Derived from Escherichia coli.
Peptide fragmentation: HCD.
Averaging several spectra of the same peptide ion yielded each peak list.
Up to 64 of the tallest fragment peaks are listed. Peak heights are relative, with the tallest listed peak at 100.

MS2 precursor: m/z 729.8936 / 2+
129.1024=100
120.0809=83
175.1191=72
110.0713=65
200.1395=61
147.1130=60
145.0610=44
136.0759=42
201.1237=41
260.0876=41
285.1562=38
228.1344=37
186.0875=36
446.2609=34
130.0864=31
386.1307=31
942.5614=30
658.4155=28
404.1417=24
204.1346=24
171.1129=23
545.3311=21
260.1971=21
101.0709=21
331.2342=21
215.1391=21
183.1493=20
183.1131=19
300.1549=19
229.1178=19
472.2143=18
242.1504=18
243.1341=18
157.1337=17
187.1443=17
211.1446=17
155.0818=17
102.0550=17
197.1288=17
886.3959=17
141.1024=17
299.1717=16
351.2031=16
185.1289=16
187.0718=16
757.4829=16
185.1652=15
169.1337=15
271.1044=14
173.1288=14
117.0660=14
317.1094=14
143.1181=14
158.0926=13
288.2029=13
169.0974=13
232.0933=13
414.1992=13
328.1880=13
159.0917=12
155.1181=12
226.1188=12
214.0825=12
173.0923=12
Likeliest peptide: SGSGDLGQVLVDAIK
Assignment confidence: 99%
Molecular formula: C62H107N17O23
Explained intensity: 42%
Protein match: Universal stress protein A (uspA, P0AED0)
Peaks accounted for:
mz,ion
101.0709,imm(Q)
117.0660,a2
129.1024,y1-H2O
130.0864,y1-NH3
145.0610,b2
147.1130,y1
214.0825,b3-H2O
232.0933,b3
260.0876,int SGD
260.1971,y2
271.1044,b4-H2O
285.1562,int GQV
299.1717,int LGQ
300.1549,int DAI
317.1094,int GSGD
328.1880,int LVD
331.2342,y3
386.1307,b5-H2O
404.1417,b5
414.1992,int DLGQ
446.2609,y4
545.3311,y5
658.4155,y6
757.4829,y7
942.5614,y9